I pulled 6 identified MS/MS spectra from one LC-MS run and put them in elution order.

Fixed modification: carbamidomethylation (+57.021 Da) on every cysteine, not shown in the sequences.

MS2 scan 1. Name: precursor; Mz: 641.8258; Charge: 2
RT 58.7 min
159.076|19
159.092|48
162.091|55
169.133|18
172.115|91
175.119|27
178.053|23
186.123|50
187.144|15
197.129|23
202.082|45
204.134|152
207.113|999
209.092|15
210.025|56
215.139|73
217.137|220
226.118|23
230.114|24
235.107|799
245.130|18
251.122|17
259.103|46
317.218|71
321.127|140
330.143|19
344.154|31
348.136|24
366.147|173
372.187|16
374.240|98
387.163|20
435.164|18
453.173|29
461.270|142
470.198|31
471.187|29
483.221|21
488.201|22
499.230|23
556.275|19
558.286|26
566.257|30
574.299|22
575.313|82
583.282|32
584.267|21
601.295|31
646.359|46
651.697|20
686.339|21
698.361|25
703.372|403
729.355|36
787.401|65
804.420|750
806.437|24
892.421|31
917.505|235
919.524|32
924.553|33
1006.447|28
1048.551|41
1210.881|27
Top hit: SFMITGANSGIGK
Probability correct: 0.99
Molecular formula: C55H91N15O18S
What each peak is:
159.076|19 <int(TG)>
159.092|48 <n/a>
162.091|55 <n/a>
169.133|18 <n/a>
172.115|91 <n/a>
175.119|27 <n/a>
178.053|23 <n/a>
186.123|50 <y2-H2O>
187.144|15 <int(IT-CO)>
197.129|23 <int(IT-H2O)>
202.082|45 <int(NS)>
204.134|152 <y2>
207.113|999 <a2>
209.092|15 <n/a>
210.025|56 <n/a>
215.139|73 <int(IT)>
217.137|220 <int(MI-CO)>
226.118|23 <n/a>
230.114|24 <int(TGA)>
235.107|799 <b2>
245.130|18 <int(MI)>
251.122|17 <n/a>
259.103|46 <int(NSG)>
317.218|71 <y3>
321.127|140 <n/a>
330.143|19 <int(GANS)>
344.154|31 <int(TGAN)>
348.136|24 <b3-H2O>
366.147|173 <b3>
372.187|16 <int(NSGI)>
374.240|98 <y4>
387.163|20 <n/a>
435.164|18 <n/a>
453.173|29 <n/a>
461.270|142 <y5>
470.198|31 <n/a>
471.187|29 <n/a>
483.221|21 <n/a>
488.201|22 <n/a>
499.230|23 <n/a>
556.275|19 <n/a>
558.286|26 <y6-NH3>
566.257|30 <n/a>
574.299|22 <n/a>
575.313|82 <y6>
583.282|32 <n/a>
584.267|21 <n/a>
601.295|31 <n/a>
646.359|46 <n/a>
651.697|20 <n/a>
686.339|21 <n/a>
698.361|25 <n/a>
703.372|403 <y8>
729.355|36 <n/a>
787.401|65 <y9-NH3>
804.420|750 <y9>
806.437|24 <n/a>
892.421|31 <n/a>
917.505|235 <y10>
919.524|32 <n/a>
924.553|33 <n/a>
1006.447|28 <n/a>
1048.551|41 <y11>
1210.881|27 <n/a>

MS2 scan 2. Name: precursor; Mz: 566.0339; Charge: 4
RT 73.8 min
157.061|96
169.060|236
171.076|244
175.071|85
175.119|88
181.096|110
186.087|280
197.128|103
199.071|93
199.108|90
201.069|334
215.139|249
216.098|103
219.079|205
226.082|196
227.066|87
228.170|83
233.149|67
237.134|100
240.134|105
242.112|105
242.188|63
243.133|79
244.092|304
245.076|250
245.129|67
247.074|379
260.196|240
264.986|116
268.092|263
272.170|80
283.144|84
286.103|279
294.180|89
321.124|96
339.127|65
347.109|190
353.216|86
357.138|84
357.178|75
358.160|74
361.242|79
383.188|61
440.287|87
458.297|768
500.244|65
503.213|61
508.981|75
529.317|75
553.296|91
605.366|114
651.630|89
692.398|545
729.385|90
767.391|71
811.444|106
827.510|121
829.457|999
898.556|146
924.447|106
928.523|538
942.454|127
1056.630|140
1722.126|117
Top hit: MDSTANEIEDVKVHSFPTLK
Probability correct: 0.90
Molecular formula: C98H157N25O34S
What each peak is:
157.061|96 <n/a>
169.060|236 <n/a>
171.076|244 <n/a>
175.071|85 <n/a>
175.119|88 <n/a>
181.096|110 <int(PT-H2O)>
186.087|280 <int(AN)>
197.128|103 <int(TL-H2O)>
199.071|93 <n/a>
199.108|90 <int(PT)>
201.069|334 <n/a>
215.139|249 <int(TL)>
216.098|103 <int(NE-CO)>
219.079|205 <a2>
226.082|196 <int(NE-H2O)>
227.066|87 <int(ED-H2O)>
228.170|83 <int(VK)>
233.149|67 <n/a>
237.134|100 <int(VH)>
240.134|105 <n/a>
242.112|105 <n/a>
242.188|63 <y2-H2O>
243.133|79 <int(EI)>
244.092|304 <int(NE)>
245.076|250 <int(ED)>
245.129|67 <int(FP)>
247.074|379 <b2>
260.196|240 <y2>
264.986|116 <n/a>
268.092|263 <n/a>
272.170|80 <n/a>
283.144|84 <n/a>
286.103|279 <n/a>
294.180|89 <y5-H2O²⁺>
321.124|96 <n/a>
339.127|65 <n/a>
347.109|190 <n/a>
353.216|86 <n/a>
357.138|84 <n/a>
357.178|75 <int(NEI)>
358.160|74 <int(IED)>
361.242|79 <y3>
383.188|61 <n/a>
440.287|87 <y4-H2O>
458.297|768 <y4>
500.244|65 <n/a>
503.213|61 <n/a>
508.981|75 <n/a>
529.317|75 <n/a>
553.296|91 <n/a>
605.366|114 <y5>
651.630|89 <n/a>
692.398|545 <y6>
729.385|90 <n/a>
767.391|71 <n/a>
811.444|106 <y7-H2O>
827.510|121 <n/a>
829.457|999 <y7>
898.556|146 <n/a>
924.447|106 <n/a>
928.523|538 <y8>
942.454|127 <n/a>
1056.630|140 <y9>
1722.126|117 <n/a>

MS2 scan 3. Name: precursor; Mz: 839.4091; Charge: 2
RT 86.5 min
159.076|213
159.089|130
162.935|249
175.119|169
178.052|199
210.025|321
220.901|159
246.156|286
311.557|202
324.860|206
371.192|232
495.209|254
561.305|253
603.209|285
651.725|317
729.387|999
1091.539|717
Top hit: SAVDDVFTNPASIDAR
Probability correct: 0.90
Molecular formula: C71H112N20O27
What each peak is:
159.076|213 <b2>
159.089|130 <n/a>
162.935|249 <n/a>
175.119|169 <y1>
178.052|199 <n/a>
210.025|321 <n/a>
220.901|159 <n/a>
246.156|286 <y2>
311.557|202 <n/a>
324.860|206 <n/a>
371.192|232 <n/a>
495.209|254 <n/a>
561.305|253 <y5>
603.209|285 <n/a>
651.725|317 <n/a>
729.387|999 <y7>
1091.539|717 <y10>

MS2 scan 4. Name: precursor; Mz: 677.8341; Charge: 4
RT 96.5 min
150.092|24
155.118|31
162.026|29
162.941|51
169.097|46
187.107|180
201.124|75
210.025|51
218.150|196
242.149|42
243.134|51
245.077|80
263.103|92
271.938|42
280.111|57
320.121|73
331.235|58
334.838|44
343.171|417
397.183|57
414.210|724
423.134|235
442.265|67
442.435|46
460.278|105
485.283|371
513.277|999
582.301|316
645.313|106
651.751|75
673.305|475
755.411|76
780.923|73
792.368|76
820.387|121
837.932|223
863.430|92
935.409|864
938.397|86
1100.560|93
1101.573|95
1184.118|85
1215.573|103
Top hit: RADAVCFDVDSTVIREEGIDELAK
Probability correct: 0.90
Molecular formula: C114H186N32O42S
What each peak is:
150.092|24 <n/a>
155.118|31 <n/a>
162.026|29 <n/a>
162.941|51 <n/a>
169.097|46 <n/a>
187.107|180 <n/a>
201.124|75 <y2-NH3>
210.025|51 <n/a>
218.150|196 <y2>
242.149|42 <n/a>
243.134|51 <int(EL)>
245.077|80 <int(DE)>
263.103|92 <int(FD)>
271.938|42 <n/a>
280.111|57 <n/a>
320.121|73 <n/a>
331.235|58 <y3>
334.838|44 <n/a>
343.171|417 <b3>
397.183|57 <b4-NH3>
414.210|724 <b4>
423.134|235 <int(CFD)>
442.265|67 <y4-H2O>
442.435|46 <n/a>
460.278|105 <y4>
485.283|371 <a5>
513.277|999 <b5>
582.301|316 <n/a>
645.313|106 <a6>
651.751|75 <n/a>
673.305|475 <b6>
755.411|76 <n/a>
780.923|73 <n/a>
792.368|76 <n/a>
820.387|121 <b7>
837.932|223 <y15²⁺>
863.430|92 <n/a>
935.409|864 <b8>
938.397|86 <n/a>
1100.560|93 <n/a>
1101.573|95 <n/a>
1184.118|85 <n/a>
1215.573|103 <n/a>

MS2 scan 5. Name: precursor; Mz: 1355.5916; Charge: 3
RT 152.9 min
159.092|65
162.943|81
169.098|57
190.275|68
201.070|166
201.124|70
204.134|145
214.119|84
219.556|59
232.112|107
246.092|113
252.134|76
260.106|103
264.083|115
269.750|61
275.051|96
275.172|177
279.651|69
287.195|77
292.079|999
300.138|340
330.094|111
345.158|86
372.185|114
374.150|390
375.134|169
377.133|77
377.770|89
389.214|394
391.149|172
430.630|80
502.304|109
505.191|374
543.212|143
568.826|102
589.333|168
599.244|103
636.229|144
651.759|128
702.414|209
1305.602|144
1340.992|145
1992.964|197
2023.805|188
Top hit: MCVNMEWGAFGDNGCLDDIRTQYDNAVDDLSLNAGK
Probability correct: 0.90
Molecular formula: C169H258N48O61S4
What each peak is:
159.092|65 <immonium W>
162.943|81 <n/a>
169.098|57 <n/a>
190.275|68 <n/a>
201.070|166 <n/a>
201.124|70 <int(LS)>
204.134|145 <y2>
214.119|84 <int(VN)>
219.556|59 <n/a>
232.112|107 <int(CV-CO)>
246.092|113 <int(NM)>
252.134|76 <n/a>
260.106|103 <int(CV)>
264.083|115 <a2>
269.750|61 <n/a>
275.051|96 <n/a>
275.172|177 <y3>
279.651|69 <n/a>
287.195|77 <n/a>
292.079|999 <b2>
300.138|340 <n/a>
330.094|111 <n/a>
345.158|86 <int(VNM)>
372.185|114 <y4-NH3>
374.150|390 <int(CVN)>
375.134|169 <int(NME)>
377.133|77 <n/a>
377.770|89 <n/a>
389.214|394 <y4>
391.149|172 <b3>
430.630|80 <n/a>
502.304|109 <y5>
505.191|374 <b4>
543.212|143 <n/a>
568.826|102 <n/a>
589.333|168 <y6>
599.244|103 <n/a>
636.229|144 <b5>
651.759|128 <n/a>
702.414|209 <y7>
1305.602|144 <n/a>
1340.992|145 <n/a>
1992.964|197 <n/a>
2023.805|188 <n/a>

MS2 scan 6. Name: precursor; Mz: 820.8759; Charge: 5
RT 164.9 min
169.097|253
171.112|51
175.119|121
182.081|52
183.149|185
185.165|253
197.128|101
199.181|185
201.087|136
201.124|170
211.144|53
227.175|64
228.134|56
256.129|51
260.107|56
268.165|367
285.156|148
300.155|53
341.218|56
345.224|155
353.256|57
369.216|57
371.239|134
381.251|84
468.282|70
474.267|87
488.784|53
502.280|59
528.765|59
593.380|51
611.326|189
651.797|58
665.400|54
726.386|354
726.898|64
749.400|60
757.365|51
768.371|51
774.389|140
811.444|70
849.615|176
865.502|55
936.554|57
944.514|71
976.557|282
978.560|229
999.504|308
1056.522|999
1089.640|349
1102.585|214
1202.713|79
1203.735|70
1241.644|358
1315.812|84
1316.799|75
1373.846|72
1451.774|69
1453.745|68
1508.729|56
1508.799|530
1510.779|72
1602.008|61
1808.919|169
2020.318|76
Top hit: LSPAVLLNGLAEVPITTRFLFILLGPLGKGPQYHEIGR
Probability correct: 0.90
Molecular formula: C193H311N49O49
What each peak is:
169.097|253 <int(PA)>
171.112|51 <int(AV)>
175.119|121 <y1>
182.081|52 <n/a>
183.149|185 <int(PI-CO)>
185.165|253 <n/a>
197.128|101 <int(VP)>
199.181|185 <int(LL-CO)>
201.087|136 <int(AE)>
201.124|170 <b2>
211.144|53 <int(PI)>
227.175|64 <int(LL)>
228.134|56 <int(LN)>
256.129|51 <int(SPA)>
260.107|56 <n/a>
268.165|367 <int(PAV)>
285.156|148 <int(LNG)>
300.155|53 <int(AEV)>
341.218|56 <a4>
345.224|155 <y3>
353.256|57 <n/a>
369.216|57 <b4>
371.239|134 <n/a>
381.251|84 <int(PAVL)>
468.282|70 <b5>
474.267|87 <y4>
488.784|53 <n/a>
502.280|59 <n/a>
528.765|59 <y9²⁺>
593.380|51 <n/a>
611.326|189 <y5>
651.797|58 <n/a>
665.400|54 <n/a>
726.386|354 <y13²⁺>
726.898|64 <n/a>
749.400|60 <n/a>
757.365|51 <y6-NH3>
768.371|51 <int(PQYHEI)>
774.389|140 <y6>
811.444|70 <y15²⁺>
849.615|176 <n/a>
865.502|55 <n/a>
936.554|57 <n/a>
944.514|71 <n/a>
976.557|282 <n/a>
978.560|229 <n/a>
999.504|308 <y8>
1056.522|999 <y9>
1089.640|349 <n/a>
1102.585|214 <n/a>
1202.713|79 <n/a>
1203.735|70 <n/a>
1241.644|358 <y11>
1315.812|84 <n/a>
1316.799|75 <n/a>
1373.846|72 <n/a>
1451.774|69 <y13>
1453.745|68 <n/a>
1508.729|56 <n/a>
1508.799|530 <y14>
1510.779|72 <n/a>
1602.008|61 <n/a>
1808.919|169 <n/a>
2020.318|76 <n/a>

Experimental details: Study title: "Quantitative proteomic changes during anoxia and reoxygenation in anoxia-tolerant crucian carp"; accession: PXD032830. Sample conditions: organism: Carassius carassius. For digestion, trypsin was used. Data acquired on Q Exactive.